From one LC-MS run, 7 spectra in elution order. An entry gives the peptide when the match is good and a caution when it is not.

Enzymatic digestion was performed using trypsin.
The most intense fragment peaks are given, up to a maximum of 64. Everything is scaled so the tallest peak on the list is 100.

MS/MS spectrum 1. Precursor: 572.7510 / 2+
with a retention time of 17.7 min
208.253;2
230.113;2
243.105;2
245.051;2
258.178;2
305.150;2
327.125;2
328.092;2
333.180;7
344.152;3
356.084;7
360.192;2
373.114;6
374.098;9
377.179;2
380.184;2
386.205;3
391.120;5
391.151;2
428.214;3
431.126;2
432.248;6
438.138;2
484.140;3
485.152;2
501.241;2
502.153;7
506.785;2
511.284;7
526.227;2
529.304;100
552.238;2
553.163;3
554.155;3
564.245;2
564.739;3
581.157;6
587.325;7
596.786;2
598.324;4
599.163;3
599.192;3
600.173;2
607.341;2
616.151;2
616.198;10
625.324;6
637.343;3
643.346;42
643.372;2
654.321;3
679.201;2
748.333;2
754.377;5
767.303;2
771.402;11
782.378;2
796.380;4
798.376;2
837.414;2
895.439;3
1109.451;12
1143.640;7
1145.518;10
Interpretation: C[+39.9949]ETQNPVSAR 40%
Fragment assignments:
333.180  y3 +SAR
432.248  y4 +V
529.304  y5 +P
643.346  y6 +N
771.402  y7 +Q
386.205  y7++
374.098  b3 +C[+39.9949]ET
502.153  b4 +Q
616.198  b5 +N
754.377  y7-NH3
428.214  y8-NH3++
356.084  b3-H2O
484.140  b4-H2O
230.113  internal-TQ
243.105  internal-QN
344.152  internal-TQN

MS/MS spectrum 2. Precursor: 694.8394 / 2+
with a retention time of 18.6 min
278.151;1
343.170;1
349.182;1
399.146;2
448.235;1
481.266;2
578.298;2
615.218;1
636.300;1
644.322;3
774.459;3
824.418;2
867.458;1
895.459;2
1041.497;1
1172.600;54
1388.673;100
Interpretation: TDPDADRVGIAMK 80%
Fragment assignments:
278.151  y2 +MK
774.459  y7
1172.600  y11
644.322  y12++ +D
615.218  b6
1388.673  parent
343.170  internal-ADR
399.146  internal-DPDA

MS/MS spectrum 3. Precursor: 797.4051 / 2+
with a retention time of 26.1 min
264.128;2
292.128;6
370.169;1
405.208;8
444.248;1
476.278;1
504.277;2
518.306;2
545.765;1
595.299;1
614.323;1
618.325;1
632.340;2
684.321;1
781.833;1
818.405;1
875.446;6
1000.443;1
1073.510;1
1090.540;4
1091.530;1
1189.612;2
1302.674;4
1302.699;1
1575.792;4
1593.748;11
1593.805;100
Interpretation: [+57.0215]-AYLVNTGWNGTGKR 70%
Fragment assignments:
518.306  y5
632.340  y6 +N
875.446  y8 +GW
1090.540  y10 +NT
545.765  y10++
1189.612  y11 +V
595.299  y11++
1302.699  y12 +L
292.128  b2 +[+57.0215]-AY
405.208  b3 +L
504.277  b4 +V
618.325  b5 +N
444.248  y4-NH3
1073.510  y10-NH3
1593.805  parent

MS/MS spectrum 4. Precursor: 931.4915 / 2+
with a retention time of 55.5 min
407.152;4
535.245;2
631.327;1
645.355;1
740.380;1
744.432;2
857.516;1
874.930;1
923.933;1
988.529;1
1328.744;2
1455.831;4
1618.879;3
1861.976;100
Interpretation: NEYKPEIMLVGATAIGR 90%
Fragment assignments:
645.355  y7
744.432  y8 +V
857.516  y9 +L
1455.831  y14
1618.879  y15 +Y
407.152  b3 +NEY
535.245  b4 +K
1861.976  parent

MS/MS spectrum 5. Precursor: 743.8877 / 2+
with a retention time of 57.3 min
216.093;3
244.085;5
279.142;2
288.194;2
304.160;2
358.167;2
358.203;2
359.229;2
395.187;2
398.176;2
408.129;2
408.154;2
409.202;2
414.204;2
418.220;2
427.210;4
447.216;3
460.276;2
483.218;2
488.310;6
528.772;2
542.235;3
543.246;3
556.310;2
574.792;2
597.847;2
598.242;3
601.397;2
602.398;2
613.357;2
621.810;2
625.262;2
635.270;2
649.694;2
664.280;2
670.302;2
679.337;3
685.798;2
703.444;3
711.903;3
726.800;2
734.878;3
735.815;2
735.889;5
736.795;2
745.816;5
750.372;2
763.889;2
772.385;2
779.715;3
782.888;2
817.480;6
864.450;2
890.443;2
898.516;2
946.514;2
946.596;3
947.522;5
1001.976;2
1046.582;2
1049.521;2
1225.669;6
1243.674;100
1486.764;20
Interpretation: NEPTVEDTISILR 70%
Fragment assignments:
488.310  y4
601.397  y5 +I
817.480  y7 +DT
946.514  y8 +E
1243.674  y11 +PTV
670.302  b6
1225.669  y11-H2O
216.093  a2
734.878  parent-H2O++
1486.764  parent

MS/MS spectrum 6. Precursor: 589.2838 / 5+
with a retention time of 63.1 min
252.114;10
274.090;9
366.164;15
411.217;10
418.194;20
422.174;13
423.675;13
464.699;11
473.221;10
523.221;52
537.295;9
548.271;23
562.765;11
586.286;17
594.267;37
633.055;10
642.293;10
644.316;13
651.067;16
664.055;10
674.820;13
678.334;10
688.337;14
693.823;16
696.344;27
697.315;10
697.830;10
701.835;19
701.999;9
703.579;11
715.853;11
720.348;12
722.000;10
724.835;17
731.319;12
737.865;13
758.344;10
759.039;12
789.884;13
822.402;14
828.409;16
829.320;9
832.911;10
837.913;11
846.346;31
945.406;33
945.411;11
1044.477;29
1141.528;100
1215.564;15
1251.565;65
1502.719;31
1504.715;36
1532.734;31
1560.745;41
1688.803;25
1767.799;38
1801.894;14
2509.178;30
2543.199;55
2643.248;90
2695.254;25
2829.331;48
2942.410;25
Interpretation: LWTNGPIADKLQQGLQPVVDHATC[+57.0215]SR with a calcium ion in place of two protons (+37.947 Da); the site is not settled 90%
Fragment assignments:
422.174  y3 +C[+57.0215]SR
523.221  y4 +T
594.267  y5 +A
731.319  y6 +H
366.164  y6++
846.346  y7 +D
423.675  y7++
945.411  y8 +V
473.221  y8++
1044.477  y9 +V
1141.528  y10 +P
720.348  y13++ +GLQ
697.315  y18+++
2643.248  y24
2829.331  y25 +W
688.337  b12++
1560.745  b14 +QG
1801.894  b16 +LQ
829.320  y7-NH3
464.699  y8-NH3++
562.765  y10-NH3++
1251.565  y11-H2O
828.409  b15-H2O++
1532.734  a14
2942.410  parent

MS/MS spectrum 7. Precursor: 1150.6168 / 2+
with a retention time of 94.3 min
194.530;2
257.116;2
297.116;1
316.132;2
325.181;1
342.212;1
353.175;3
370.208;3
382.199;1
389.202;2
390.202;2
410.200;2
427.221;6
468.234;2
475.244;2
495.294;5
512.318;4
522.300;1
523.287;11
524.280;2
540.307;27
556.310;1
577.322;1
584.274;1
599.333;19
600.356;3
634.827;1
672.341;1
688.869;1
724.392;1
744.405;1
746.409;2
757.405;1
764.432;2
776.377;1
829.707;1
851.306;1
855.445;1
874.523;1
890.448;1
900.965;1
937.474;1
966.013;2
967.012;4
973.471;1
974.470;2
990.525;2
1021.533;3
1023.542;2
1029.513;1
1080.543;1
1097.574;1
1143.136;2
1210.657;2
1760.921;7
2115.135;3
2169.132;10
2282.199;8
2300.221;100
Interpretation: ANAIGLPMSELITDKFPLEQI 98%
Fragment assignments:
389.202  y3 +EQI
599.333  y5 +PL
746.409  y6 +F
1760.921  y15
966.013  y17++ +GL
2115.135  y19 +AI
370.208  b4
540.307  b6 +GL
855.445  b9 +PMS
1097.574  b11 +EL
1210.657  b12 +I
2169.132  b20
353.175  b4-NH3
410.200  b5-NH3
522.300  b6-H2O
523.287  b6-NH3
1080.543  b11-NH3
342.212  a4
512.318  a6
2300.221  parent
316.132  internal-PMS